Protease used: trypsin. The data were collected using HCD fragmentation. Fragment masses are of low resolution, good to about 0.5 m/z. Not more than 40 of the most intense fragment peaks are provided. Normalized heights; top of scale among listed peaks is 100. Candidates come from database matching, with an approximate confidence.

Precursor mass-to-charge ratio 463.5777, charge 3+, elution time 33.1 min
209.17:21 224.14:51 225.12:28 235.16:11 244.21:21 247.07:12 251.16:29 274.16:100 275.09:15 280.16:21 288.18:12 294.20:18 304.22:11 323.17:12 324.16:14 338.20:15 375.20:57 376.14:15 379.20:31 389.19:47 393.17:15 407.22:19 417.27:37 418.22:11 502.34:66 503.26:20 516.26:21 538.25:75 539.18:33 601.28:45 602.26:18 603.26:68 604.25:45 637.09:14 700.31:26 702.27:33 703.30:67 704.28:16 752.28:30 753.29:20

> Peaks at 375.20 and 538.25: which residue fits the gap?
The peaks are 163.05 apart, matching tyrosine (Y) with residue mass 163.06.

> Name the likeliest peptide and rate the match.
IHSLEGDVYSIR
Confidence: very strong, 99%

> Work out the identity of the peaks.
251.16 = b2; 288.18 = y2; 338.20 = b3; 375.20 = y3; 376.14 = y3 M+1; 417.27 = b8-18(2+); 538.25 = y4; 539.18 = y4 M+1; 752.28 = b7 or y6

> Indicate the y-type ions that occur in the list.
y2, y3 and y4.

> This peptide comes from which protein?
Protein YxiB (yxiB, P42294), residues 93 to 104.

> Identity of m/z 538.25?
m/z: 538.25 | Ion: y4 | Description: the last 4 residues (YSIR), charge 1+

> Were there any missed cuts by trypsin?
No missed sites.